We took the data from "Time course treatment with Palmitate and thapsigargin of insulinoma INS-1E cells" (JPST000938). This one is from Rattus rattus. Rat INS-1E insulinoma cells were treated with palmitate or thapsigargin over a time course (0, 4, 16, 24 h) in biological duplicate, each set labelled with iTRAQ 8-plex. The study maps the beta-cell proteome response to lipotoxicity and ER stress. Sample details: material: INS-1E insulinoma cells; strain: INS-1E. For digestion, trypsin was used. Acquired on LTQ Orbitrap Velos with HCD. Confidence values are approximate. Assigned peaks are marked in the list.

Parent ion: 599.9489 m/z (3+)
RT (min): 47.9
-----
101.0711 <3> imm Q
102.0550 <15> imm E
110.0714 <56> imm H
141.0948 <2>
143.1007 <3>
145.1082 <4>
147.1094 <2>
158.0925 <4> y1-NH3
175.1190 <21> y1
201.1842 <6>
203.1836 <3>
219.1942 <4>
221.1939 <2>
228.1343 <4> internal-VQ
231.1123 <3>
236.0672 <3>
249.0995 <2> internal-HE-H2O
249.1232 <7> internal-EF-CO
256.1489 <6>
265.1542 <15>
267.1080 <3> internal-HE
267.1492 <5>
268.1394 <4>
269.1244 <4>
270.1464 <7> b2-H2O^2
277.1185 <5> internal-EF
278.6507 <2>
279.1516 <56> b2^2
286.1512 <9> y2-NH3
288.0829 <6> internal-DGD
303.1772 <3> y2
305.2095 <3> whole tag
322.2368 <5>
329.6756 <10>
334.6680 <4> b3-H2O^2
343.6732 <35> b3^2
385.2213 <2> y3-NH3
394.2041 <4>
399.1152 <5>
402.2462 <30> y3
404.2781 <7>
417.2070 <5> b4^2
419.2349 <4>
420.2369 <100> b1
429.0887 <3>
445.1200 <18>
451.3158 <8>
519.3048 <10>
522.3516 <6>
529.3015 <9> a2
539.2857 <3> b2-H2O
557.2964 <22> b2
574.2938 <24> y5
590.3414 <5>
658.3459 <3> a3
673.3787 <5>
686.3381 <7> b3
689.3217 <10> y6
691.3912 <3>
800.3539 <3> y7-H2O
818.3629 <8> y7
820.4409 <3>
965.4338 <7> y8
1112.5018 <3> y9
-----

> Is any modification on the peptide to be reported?
Yes, this peptide has an iTRAQ 8-plex tag on the N-terminus.

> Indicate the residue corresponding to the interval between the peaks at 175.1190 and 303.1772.
Gap 128.0582: glutamine (Q), residue mass 128.0586.

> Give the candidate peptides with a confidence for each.
(itraq8)-DHEFFEDGDVQR
Posterior probability: 99%
Lower-ranked matches: none

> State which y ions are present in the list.
y1, y2, y3, y5, y6, y7, y8 and y9.

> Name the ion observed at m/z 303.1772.
What appears at m/z 303.1772 is y2, namely the last 2 residues (QR), charge 1+.